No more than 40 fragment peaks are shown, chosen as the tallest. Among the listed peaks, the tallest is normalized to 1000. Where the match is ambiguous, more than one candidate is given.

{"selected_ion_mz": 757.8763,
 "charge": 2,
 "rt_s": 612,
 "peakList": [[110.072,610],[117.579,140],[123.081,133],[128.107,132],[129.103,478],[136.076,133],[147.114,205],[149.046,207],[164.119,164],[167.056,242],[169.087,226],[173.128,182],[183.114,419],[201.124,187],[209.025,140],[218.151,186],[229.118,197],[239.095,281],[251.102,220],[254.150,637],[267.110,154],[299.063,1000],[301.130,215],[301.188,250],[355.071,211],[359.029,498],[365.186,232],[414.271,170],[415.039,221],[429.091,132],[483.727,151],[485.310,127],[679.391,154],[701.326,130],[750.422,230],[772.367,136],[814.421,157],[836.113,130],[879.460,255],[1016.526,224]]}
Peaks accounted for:
254.150 b3-H2O+
110.072 immonium H
129.103 y1-H2O+
183.114 b2-H2O+
301.188 y3-CH4SO+
365.186 y3+
1016.526 y10-CH4SO+
147.114 y1+
201.124 b2+
218.151 y2+
173.128 a2+
414.271 y4-CH4SO+
814.421 y8+
679.391 y7-CH4SO+
483.727 b9++
772.367 b7+
136.076 immonium Y
701.326 b6+
485.310 y5-CH4SO+
Putative peptide: VTAYHEAGHALM(ox)AK
Match probability: 99%
PTMs: oxidation on M12
Elemental formula: C66H103N19O20S
Theoretical neutral mass: 1513.7347 Da
Error: +2.2 ppm
Taxon: Nitrospira moscoviensis
Neutral mass: 1513.738 Da
Residues whose order the peaks leave open: V1-T2, A3-E6, G8-H9, A10-L11

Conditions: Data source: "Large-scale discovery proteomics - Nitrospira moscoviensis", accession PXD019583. Source organism: Nitrospira moscoviensis. Sample details: strain: M-1; genome: NZ_CP011801.1; material: cells; medium: NOB mineral salts medium with nitrite; setting: membrane bioreactor, steady state; extract: membrane protein fraction (DDM solubilised). Proteolytic enzyme: trypsin. The instrument in this experiment was Q Exactive.